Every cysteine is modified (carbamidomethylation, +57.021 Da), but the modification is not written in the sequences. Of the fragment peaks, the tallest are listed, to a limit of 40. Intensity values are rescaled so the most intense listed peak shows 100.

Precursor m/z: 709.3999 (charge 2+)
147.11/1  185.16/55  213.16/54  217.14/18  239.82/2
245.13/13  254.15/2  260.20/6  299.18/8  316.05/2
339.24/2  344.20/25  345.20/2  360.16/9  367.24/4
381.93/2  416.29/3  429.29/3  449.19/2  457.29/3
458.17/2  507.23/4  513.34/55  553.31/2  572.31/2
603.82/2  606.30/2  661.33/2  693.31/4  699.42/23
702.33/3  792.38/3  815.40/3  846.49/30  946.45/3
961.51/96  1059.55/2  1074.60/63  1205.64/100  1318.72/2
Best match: VIMIDFWPGVIK
Probability correct: 99%
Also possible: nothing close
Modifications: none
Molecular formula: C70H108N14O15S
Theoretical neutral mass: 1416.7839 Da
Intensity explained: 93%
Source protein: Succinate dehydrogenase cytochrome b556 large membrane subunit (FEAC_26460, A0A0D8FQS3)
Residues: 80-91
Species: Ferrimicrobium acidiphilum
Neutral mass: 1416.785 Da
Annotated peaks: y1 (147.11) | a2 (185.16) | b2 (213.16) | int. IM-CO (217.14) | int. IM (245.13) | int. PGV (254.15) | y2 (260.20) | b3 (344.20) | int. MID (360.16) | int. PGVI (367.24) | y4 (416.29) | a4 (429.29) | b4 (457.29) | int. MIDF (507.23) | y5 (513.34) | b5 (572.31) | y6 (699.42) | y7 (846.49) | y8 (961.51) | y9 (1074.60) | y10 (1205.64) | y11 (1318.72)

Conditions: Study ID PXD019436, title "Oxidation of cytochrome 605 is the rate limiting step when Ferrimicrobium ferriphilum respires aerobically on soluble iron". The analysed material came from Ferrimicrobium acidiphilum DSM 19497. Conditions of this sample: strain: DSM 19497; material: cells. Digestion of the proteins employed trypsin. Fragmentation: HCD; instrument: Orbitrap Fusion.